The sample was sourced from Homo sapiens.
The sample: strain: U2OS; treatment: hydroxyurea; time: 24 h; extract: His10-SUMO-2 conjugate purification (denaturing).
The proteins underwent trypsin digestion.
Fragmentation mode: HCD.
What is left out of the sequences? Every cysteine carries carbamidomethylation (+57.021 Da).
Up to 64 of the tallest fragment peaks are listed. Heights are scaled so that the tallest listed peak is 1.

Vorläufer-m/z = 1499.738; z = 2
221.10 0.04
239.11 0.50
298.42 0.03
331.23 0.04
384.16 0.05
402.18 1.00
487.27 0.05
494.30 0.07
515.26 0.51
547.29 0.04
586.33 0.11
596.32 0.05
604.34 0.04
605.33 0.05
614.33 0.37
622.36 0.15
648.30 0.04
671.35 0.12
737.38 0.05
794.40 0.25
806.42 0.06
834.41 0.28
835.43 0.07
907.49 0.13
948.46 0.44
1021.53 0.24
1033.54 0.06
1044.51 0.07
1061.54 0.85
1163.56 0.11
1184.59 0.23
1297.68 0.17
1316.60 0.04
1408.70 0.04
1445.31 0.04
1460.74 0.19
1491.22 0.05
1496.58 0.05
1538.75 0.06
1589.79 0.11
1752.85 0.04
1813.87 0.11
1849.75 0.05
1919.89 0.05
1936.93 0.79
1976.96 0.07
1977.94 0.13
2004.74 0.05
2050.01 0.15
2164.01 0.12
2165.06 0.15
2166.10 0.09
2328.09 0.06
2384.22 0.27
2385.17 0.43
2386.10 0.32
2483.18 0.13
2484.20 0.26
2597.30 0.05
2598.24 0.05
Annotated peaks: 221.10: b2-H2O+, 239.11: b2+, 331.23: y3+, 384.16: b3-H2O+, 402.18: b3+, 487.27: a4+, 494.30: y4+, 515.26: b4+, 586.33: a5+, 596.32: b5-H2O+, 605.33: y5-NH3+, 614.33: b5+, 622.36: y5+, 671.35: b6+, 737.38: y6+, 794.40: y7+, 806.42: a7+, 834.41: b7+, 907.49: y8+, 948.46: b8+, 1021.53: y9+, 1033.54: a9+, 1044.51: b9-NH3+, 1061.54: b9+, 1184.59: y10+, 1297.68: y11+, 1408.70: b12+, 1460.74: y12+, 1589.79: y13+, 1752.85: y14+, 1813.87: b15+, 1919.89: y16-NH3+, 1936.93: y16+, 1976.96: b16+, 2050.01: y17+, 2483.18: y21+, 2484.20: y21+ M+1
Candidate peptides:
* THYIVGYNLPSYEYLYNLGDQYALK selected as M+1 90%
Chemical formula: C142H201N31O41 | Monoisotopic mass: 2996.4596 Da | Bond coverage: 20 of 24 | Protein match: Dolichyl-diphosphooligosaccharide--protein glycosyltransferase subunit 1 (RPN1, P04843) | Position in protein: 328-352 | Species: Homo sapiens | Measured neutral mass: 2997.461 Da (M+1 peak) | Order taken from the database: T1-H2, P10-S11, A23-K25